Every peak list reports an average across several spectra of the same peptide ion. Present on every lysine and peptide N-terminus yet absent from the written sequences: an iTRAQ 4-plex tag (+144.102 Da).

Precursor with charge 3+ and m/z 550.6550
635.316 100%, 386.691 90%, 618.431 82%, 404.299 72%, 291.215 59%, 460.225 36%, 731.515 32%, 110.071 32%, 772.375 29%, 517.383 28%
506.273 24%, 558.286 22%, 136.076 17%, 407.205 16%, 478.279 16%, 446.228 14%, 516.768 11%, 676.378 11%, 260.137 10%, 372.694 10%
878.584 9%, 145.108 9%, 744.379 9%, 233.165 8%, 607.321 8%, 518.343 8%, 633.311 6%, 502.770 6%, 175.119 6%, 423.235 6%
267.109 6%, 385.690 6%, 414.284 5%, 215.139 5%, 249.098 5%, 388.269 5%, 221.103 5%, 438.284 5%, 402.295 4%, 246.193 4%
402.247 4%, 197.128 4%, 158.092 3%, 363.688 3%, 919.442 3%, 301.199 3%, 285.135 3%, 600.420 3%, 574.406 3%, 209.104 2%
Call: DFVEHFITILK - almost certain
Chemical formula: C74[13C]6H124N16[15N]2O19 | Calculated mass: 1648.9432 Da | Cleavages seen: 10 of 10 | Order not fixed by the main ion series: none
Matched peaks:
110.071 imm. H
145.108 cleaved tag
197.128 internal-IT-H2O
215.139 internal-IT
249.098 internal-EH-H2O
260.137 b1
267.109 internal-EH
285.135 internal-HF
291.215 y1
386.691 b5(2+)
404.299 y2
407.205 b2
460.225 b6(2+)
478.279 a3
506.273 b3
516.768 b7(2+)
517.383 y3
558.286 b8-H2O(2+)
600.420 y4-H2O
607.321 a4
618.431 y4
635.316 b4
731.515 y5
744.379 a5
772.375 b5
878.584 y6
919.442 b6

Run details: Biological source: Plasmodium falciparum. Precursor fragmentation: HCD.